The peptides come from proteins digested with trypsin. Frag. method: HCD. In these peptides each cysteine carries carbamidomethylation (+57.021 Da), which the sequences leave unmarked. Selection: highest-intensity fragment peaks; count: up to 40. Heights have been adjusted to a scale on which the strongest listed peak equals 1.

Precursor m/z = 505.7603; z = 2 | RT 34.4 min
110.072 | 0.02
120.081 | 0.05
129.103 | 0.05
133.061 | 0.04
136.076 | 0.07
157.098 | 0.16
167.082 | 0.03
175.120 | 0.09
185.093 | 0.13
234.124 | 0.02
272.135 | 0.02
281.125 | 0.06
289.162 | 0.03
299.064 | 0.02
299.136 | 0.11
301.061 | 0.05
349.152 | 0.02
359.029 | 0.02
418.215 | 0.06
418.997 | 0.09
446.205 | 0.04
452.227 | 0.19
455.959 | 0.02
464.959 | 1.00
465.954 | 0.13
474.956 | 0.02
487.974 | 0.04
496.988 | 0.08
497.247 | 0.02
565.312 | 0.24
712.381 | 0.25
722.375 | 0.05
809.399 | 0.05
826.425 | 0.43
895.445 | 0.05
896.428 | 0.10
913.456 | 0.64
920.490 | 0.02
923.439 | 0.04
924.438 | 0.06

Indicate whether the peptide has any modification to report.
No modification to report.

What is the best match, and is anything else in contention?
1. PSNFLYNR, 99%

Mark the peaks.
- 913.456: y7
- 826.425: y6
- 712.381: y5
- 565.312: y4
- 452.227: y3
- 157.098: a2
- 185.093: b2
- 299.136: b3
- 896.428: y7-17
- 175.120: y1
- 136.076: imm(Y)
- 281.125: b3-18
- 895.445: y7-18
- 809.399: y6-17
- 120.081: imm(F)
- 446.205: b4
- 167.082: b2-18
- 289.162: y2
- 497.247: precursor-17^2
- 272.135: y2-17
- 349.152: SNF internal

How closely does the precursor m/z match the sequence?
With a calculated m/z of 505.7563, the error comes to +7.8 ppm.

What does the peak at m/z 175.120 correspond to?
The ion y1 accounts for m/z 175.120: the last residue (R), charge 1+.

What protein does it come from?
Cell division cycle 7-related protein kinase (CDC7, O00311), residues 180 to 187.

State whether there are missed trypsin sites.
No missed cleavages.